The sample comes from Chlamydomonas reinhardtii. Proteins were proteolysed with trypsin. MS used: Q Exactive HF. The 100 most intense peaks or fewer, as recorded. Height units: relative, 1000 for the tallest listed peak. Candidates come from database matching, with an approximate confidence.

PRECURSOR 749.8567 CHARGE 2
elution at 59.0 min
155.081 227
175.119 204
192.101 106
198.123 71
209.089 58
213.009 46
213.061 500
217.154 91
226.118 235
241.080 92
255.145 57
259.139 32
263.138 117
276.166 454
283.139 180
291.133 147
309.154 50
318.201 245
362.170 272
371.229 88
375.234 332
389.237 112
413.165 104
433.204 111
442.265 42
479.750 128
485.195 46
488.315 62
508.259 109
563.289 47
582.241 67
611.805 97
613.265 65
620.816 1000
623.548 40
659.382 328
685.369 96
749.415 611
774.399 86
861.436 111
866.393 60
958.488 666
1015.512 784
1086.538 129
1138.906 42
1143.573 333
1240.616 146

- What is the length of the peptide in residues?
  15 amino acid residues.

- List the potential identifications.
    [+42.0106]-SEPGAGPSDGQVVTR (confidence 99%)

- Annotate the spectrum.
  155.081 (int. PG), 175.119 (y1), 226.118 (int. PGA), 241.080 (b2-18), 259.139 (y2-17), 276.166 (y2), 283.139 (int. PGAG), 375.234 (y3), 413.165 (b4), 479.750 (y9^2), 485.195 (int. PSDGQ), 508.259 (y10^2), 563.289 (y12-18^2), 611.805 (y13-18^2), 620.816 (y13^2), 659.382 (y6), 861.436 (y8), 958.488 (y9), 1015.512 (y10), 1143.573 (y12), 1240.616 (y13)

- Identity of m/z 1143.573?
  m/z 1143.573 is due to y12, that is, the last 12 residues (GAGPSDGQVVTR), charge 1+.

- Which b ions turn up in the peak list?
  b4.

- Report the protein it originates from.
  GYF domain-containing protein (CHLRE_17g727100v5, A8J6R5), residues 2 to 16.